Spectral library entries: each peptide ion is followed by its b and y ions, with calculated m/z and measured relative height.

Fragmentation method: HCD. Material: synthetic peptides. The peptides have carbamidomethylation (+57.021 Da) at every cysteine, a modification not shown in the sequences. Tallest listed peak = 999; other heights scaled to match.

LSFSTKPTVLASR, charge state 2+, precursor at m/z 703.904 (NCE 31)
175.119 70 y1
201.123 60 b2
262.151 20 y2
333.188 20 y3
348.192 30 b3
372.224 10 y7++
435.224 30 b4
436.272 40 y8++
446.272 30 y4
486.795 20 y9++
530.311 90 y10++
536.271 20 b5
545.341 10 y5
603.846 150 y11++
646.388 30 y6
647.362 180 y12++
664.366 30 b6
743.441 999 y7
871.536 130 y8
972.584 110 y9
1059.616 120 y10
1206.684 40 y11
1293.716 10 y12

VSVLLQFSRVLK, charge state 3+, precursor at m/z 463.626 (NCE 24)
147.113 30 y1
187.108 140 b2
260.197 20 y2
286.176 10 b3
439.266 40 y7++
495.808 180 y8++
552.350 360 y9++
601.885 619 y10++
645.401 999 y11++
749.467 60 y6
877.525 50 y7
990.609 30 y8
1030.604 10 b9

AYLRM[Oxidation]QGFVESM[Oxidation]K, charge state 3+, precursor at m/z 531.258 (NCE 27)
147.113 40 y1
235.108 230 b2
294.148 30 y2
305.149 60 y5++
348.192 20 b3
378.683 30 y6++
381.180 130 y3
390.197 40 b6++
418.708 100 b7++
504.293 30 b4
510.223 280 y4
609.291 420 y5
622.792 230 y10++
651.328 30 b5
679.334 999 y11++
723.331 20 b12++
756.360 130 y6
760.865 170 y12++
779.387 40 b6
813.381 100 y7
836.408 130 b7
983.477 90 b8

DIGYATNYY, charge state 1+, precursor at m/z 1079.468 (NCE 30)
229.118 410 b2
286.140 999 b3
345.145 589 y2
449.203 420 b4
520.240 390 b5
621.288 190 b6
735.331 80 b7
898.394 220 b8

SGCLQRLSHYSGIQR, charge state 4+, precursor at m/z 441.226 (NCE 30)
145.061 190 b2
175.119 130 y1
303.178 100 y2
305.091 70 b3
362.193 30 y6++
406.223 30 y10+++
416.262 70 y3
430.722 140 y7++
448.909 80 y11+++
473.283 410 y4
486.604 300 y12+++
520.259 30 b9++
530.780 20 y9++
539.947 539 y13+++
558.955 829 y14+++
560.315 999 y5
601.790 60 b10++
608.831 60 y10++
672.860 210 y11++
723.378 579 y6
729.402 220 y12++
815.419 120 b7
860.437 60 y7
902.451 70 b8
947.469 30 y8

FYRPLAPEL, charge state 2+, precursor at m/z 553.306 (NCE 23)
132.102 130 y1
261.145 20 y2
311.139 10 b2
358.197 559 y3
374.711 30 b6++
423.237 160 b7++
429.234 60 y4
467.240 60 b3
487.758 120 b8++
639.371 50 y6
677.377 80 b5
748.414 999 b6
795.472 60 y7
974.509 270 b8

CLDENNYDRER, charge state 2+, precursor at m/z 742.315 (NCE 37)
175.119 726 y1
274.122 386 b2
304.162 386 y2
369.680 68 y5++
389.149 545 b3
426.702 68 y6++
460.263 522 y3
483.723 295 y7++
548.244 999 y8++
605.758 182 y9++
662.300 91 y10++
1180.469 114 b9
1210.508 68 y9